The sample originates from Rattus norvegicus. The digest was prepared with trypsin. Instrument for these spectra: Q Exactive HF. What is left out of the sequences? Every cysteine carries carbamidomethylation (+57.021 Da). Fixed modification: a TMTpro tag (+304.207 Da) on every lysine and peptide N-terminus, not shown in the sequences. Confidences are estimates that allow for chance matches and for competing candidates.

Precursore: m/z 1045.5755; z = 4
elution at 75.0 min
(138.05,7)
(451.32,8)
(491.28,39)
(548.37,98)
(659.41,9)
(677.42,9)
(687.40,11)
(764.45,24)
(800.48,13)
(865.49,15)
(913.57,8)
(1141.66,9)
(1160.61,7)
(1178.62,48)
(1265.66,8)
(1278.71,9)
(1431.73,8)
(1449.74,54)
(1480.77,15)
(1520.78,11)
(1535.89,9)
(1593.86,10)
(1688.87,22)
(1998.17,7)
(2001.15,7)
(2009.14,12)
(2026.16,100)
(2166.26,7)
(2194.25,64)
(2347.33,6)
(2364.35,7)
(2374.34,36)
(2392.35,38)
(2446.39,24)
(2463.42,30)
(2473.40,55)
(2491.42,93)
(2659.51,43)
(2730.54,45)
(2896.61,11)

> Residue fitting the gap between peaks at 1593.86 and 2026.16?
That is a gap of 432.30, so it matches lysine (K) with a TMTpro tag (residue mass 432.30).

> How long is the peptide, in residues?
Its length is 32 residues.

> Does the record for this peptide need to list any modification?
Yes - deamidation on N11.

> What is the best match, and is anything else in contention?
ADPVLLNNHSN(+0.98)LKPAPTVPAAPSSPDTTSEPK
Certainty: 95%

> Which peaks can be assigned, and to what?
y1 at 451.32 | b2 at 491.28 | y2 at 548.37 | y3-18 at 659.41 | y3 at 677.42 | b4 at 687.40 | y4 at 764.45 | b5 at 800.48 | y5 at 865.49 | b6 at 913.57 | b8 at 1141.66 | y8-18 at 1160.61 | y8 at 1178.62 | y9 at 1265.66 | b9 at 1278.71 | y11-18 at 1431.73 | y11 at 1449.74 | b11 at 1480.77 | y12 at 1520.78 | b12 at 1593.86 | y14 at 1688.87 | a13 at 1998.17 | b13-17 at 2009.14 | b13 at 2026.16 | a15 at 2166.26 | b15 at 2194.25 | a17 at 2364.35 | b17-18 at 2374.34 | b17 at 2392.35 | a18 at 2463.42 | b18-18 at 2473.40 | b18 at 2491.42 | b20 at 2659.51 | b21 at 2730.54 | b23-18 at 2896.61

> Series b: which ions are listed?
b2, b4, b5, b6, b8, b9, b11, b12, b13, b15, b17, b18, b20 and b21.